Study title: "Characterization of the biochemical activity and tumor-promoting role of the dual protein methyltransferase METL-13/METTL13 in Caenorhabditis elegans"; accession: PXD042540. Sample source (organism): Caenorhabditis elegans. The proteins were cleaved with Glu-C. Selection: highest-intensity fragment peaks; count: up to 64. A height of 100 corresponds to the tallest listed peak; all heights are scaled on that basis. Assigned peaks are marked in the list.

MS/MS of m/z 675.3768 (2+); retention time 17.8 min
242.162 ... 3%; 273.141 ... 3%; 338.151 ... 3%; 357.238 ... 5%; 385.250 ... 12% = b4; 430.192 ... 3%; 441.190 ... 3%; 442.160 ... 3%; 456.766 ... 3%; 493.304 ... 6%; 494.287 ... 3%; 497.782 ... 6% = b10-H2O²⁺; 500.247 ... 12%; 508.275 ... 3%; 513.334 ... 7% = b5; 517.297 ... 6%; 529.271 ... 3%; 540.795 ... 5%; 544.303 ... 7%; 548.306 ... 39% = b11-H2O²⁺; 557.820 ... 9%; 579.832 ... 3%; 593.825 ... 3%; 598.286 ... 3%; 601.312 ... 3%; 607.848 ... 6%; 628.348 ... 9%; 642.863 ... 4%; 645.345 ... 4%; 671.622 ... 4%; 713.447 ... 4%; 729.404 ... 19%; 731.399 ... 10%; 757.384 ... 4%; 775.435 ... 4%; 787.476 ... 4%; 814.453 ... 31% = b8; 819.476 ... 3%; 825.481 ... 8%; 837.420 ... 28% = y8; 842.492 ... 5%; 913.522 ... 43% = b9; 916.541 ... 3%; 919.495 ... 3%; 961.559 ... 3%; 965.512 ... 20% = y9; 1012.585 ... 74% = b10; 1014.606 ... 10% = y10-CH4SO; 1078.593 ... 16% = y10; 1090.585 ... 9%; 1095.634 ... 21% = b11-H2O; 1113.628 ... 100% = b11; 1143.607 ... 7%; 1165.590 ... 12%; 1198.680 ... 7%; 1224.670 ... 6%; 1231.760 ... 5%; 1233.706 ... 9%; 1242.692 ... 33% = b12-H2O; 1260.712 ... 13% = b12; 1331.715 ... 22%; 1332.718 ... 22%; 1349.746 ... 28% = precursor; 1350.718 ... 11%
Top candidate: TGIIKPGM(+15.99)VVTFA
ID confidence: good, 90%
Could also be: TGIIKP(+15.99)GMVVTFA (speculative, 5%)
Calculated monoisotopic mass: 1348.7425 Da
Bond coverage: 8 of 12
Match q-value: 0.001
Source protein: Elongation factor 1-alpha (eef-1A.1, P53013)
Position in protein: 269-281
Neutral mass: 1348.739 Da
Termini: one end was not made by the enzyme
Residues the ladder does not order: T1-I3, P6-M8